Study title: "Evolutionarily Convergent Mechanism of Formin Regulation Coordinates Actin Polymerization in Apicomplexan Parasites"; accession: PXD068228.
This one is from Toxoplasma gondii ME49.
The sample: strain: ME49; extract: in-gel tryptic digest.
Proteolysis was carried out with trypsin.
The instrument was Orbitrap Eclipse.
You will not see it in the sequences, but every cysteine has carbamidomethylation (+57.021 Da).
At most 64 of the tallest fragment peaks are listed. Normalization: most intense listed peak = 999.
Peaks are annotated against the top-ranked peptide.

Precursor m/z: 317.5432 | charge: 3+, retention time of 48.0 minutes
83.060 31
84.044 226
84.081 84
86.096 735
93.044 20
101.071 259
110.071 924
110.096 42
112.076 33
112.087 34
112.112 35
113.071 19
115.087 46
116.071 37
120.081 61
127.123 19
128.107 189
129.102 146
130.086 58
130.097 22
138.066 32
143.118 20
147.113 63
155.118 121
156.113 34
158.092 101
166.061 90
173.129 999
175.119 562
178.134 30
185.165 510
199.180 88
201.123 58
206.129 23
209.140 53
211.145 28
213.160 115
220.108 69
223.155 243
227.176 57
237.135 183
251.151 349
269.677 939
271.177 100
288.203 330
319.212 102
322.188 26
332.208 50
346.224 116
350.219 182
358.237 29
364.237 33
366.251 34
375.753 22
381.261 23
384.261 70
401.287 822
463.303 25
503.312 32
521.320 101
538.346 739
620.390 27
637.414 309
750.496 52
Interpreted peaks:
y1: 175.119
y2: 288.203
y3: 401.287
y4: 538.346
y4(2+): 269.677
y5: 637.414
y5(2+): 319.212
y6: 750.496
y6(2+): 375.753
b2: 201.123
y1-17: 158.092
y2-17: 271.177
y3-17: 384.261
y4-17: 521.320
y5-17: 620.390
a2: 173.129
internal-VL-28: 185.165
internal-LL-28: 199.180
internal-VH-28: 209.140
internal-VL: 213.160
internal-HL-28: 223.155
internal-LL: 227.176
internal-VH: 237.135
internal-HL: 251.151
internal-LVH: 350.219
internal-HLL: 364.237
internal-LVHL: 463.303
Imm-L/I: 86.096
Imm-H: 110.071
Imm-R-17: 112.087
Candidates, best first:
* TVLVHLLR (99%)
Calculated monoisotopic mass: 949.6073 Da
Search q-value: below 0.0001
Organism: Toxoplasma gondii
Order taken from the database: T1-V2